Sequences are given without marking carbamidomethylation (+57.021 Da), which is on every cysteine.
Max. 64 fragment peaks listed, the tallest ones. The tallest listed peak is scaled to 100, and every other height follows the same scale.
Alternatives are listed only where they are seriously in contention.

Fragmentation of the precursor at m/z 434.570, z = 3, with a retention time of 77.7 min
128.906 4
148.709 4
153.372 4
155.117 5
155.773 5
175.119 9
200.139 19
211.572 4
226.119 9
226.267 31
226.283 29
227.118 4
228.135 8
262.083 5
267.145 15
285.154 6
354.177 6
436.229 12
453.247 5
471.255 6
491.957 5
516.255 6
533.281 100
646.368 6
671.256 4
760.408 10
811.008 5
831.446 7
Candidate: NLGSVANLPNFR
Estimated confidence: confident, 99%
Runners-up: nothing close
Mods: none
Intensity explained: 64%
Bonds covered: 8 of 11
From protein: NAD(P)-binding domain-containing protein (CHLRE_02g083800v5, A0A2K3E0N9)
Measured neutral mass: 1300.688 Da
Stretches of unproven order: N1-L2, S4-V5, N10-F11
Peak identities: y1 (175.119), a2 (200.139), b2 (228.135), y4++ (267.145), b3 (285.154), b4-H2O (354.177), y3 (436.229), b5-H2O (453.247), b5 (471.255), y4-NH3 (516.255), y4 (533.281), y5 (646.368), y6 (760.408), y7 (831.446)

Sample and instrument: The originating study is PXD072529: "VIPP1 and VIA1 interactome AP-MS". Species listed for the study: Synechocystis sp. PCC 6803 and Chlamydomonas reinhardtii. The study identifies interaction partners of the chloroplast protein VIA1 and the thylakoid remodelling factor VIPP1, using FLAG and anti-VIPP1 co-immunoprecipitation with mass spectrometry in Chlamydomonas reinhardtii under standard and high light, in wild type and via1 backgrounds, with bead-only or untagged controls. A FLAG IP of a tagged VIA1 ortholog in Synechocystis sp. PCC 6803 tests conservation. Recorded for this sample: extract: co-immunoprecipitation eluate, in-gel trypsin digest. Proteolysis was carried out with trypsin. Acquired with HCD fragmentation.